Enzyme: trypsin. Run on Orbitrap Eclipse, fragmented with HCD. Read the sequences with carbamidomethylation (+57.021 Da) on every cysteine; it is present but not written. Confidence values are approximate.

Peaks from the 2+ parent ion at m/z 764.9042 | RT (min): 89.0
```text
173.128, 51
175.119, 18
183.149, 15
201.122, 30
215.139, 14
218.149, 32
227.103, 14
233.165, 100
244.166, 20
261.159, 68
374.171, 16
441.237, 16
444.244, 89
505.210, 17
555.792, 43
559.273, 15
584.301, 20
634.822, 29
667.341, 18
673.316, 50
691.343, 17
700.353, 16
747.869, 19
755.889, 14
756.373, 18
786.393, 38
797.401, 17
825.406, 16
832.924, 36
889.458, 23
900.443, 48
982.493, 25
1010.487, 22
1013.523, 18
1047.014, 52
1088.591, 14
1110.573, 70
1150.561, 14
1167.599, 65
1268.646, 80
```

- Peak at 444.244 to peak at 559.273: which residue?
  The separation is 115.029, consistent with aspartate (D) at residue mass 115.027.

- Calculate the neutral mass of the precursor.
  The expression (m/z − 1.00728) × 2 evaluates to 1527.794 Da.

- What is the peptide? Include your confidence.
    FLTGPLNLNDPEAK (99%)

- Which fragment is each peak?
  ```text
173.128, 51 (?)
175.119, 18 (?)
183.149, 15 (?)
201.122, 30 (y2-NH3)
215.139, 14 (internal-LT)
218.149, 32 (y2)
227.103, 14 (internal-PE)
233.165, 100 (a2)
244.166, 20 (?)
261.159, 68 (b2)
374.171, 16 (?)
441.237, 16 (?)
444.244, 89 (y4)
505.210, 17 (?)
555.792, 43 (y10++)
559.273, 15 (y5)
584.301, 20 (y11++)
634.822, 29 (y12++)
667.341, 18 (internal-PLNLND)
673.316, 50 (y6)
691.343, 17 (?)
700.353, 16 (?)
747.869, 19 (?)
755.889, 14 (prec-H2O++)
756.373, 18 (?)
786.393, 38 (y7)
797.401, 17 (?)
825.406, 16 (?)
832.924, 36 (?)
889.458, 23 (?)
900.443, 48 (y8)
982.493, 25 (?)
1010.487, 22 (?)
1013.523, 18 (y9)
1047.014, 52 (?)
1088.591, 14 (?)
1110.573, 70 (y10)
1150.561, 14 (y11-NH3)
1167.599, 65 (y11)
1268.646, 80 (y12)
```

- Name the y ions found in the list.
  y2, y4, y5, y6, y7, y8, y9, y10, y11 and y12.

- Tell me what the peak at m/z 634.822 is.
  That's y12++ at m/z 634.822, in other words the last 12 residues (TGPLNLNDPEAK), charge 2+.

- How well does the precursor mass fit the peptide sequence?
  m/z calculated: 764.9039. Resulting error: +0.4 ppm.